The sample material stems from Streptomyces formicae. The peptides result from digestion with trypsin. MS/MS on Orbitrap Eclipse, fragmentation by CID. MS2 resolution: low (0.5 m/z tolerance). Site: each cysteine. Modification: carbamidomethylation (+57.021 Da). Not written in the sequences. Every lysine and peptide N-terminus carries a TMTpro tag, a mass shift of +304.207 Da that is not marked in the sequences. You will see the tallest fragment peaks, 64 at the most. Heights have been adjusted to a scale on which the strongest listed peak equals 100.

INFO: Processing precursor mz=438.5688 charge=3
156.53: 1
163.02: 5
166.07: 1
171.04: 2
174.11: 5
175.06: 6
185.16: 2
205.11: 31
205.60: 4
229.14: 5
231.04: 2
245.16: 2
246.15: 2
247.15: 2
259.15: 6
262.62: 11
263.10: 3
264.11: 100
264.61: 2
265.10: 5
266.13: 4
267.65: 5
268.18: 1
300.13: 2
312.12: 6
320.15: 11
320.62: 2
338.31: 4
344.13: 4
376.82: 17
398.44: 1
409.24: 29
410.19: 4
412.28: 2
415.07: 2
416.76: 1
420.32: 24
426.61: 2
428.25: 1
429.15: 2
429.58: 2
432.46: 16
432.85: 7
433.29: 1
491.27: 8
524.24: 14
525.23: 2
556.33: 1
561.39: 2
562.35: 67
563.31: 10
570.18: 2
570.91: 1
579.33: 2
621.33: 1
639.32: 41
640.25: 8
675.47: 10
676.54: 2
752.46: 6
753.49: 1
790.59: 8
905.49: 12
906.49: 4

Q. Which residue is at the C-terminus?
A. R (arginine).

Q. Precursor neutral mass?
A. 1312.685 Da; that is (m/z − 1.00728) times 3.

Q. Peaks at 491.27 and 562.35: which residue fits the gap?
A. The separation is 71.08, consistent with alanine (A) at residue mass 71.04.

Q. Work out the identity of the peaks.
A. y1 (175.06); y2 (312.12); y3 (409.24); y3++ (205.11); y4 (524.24); y4++ (262.62); y5 (639.32); y5++ (320.15); y6 (752.46); y6++ (376.82); y7++ (412.28); b1 (491.27); b2 (562.35); b3 (675.47); b4 (790.59); b5 (905.49); b7-H2O++ (561.39); y3 isotope (410.19); y4 isotope (525.23); b2 isotope (563.31); y5 isotope (640.25); b3 isotope (676.54); y6 isotope (753.49); b5 isotope (906.49)

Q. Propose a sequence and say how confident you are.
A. WALDDPHR
Certainty: 99%

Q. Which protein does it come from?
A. Transcriptional regulator, TetR family (KY5_0805, A0A291Q2S7), residues 100 to 107.

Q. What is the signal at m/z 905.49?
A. The m/z 905.49 peak is b5, meaning the first 5 residues (WALDD), charge 1+.

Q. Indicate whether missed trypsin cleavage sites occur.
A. No site was missed.

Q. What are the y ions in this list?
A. y1, y2, y3, y4, y5, y6 and y7.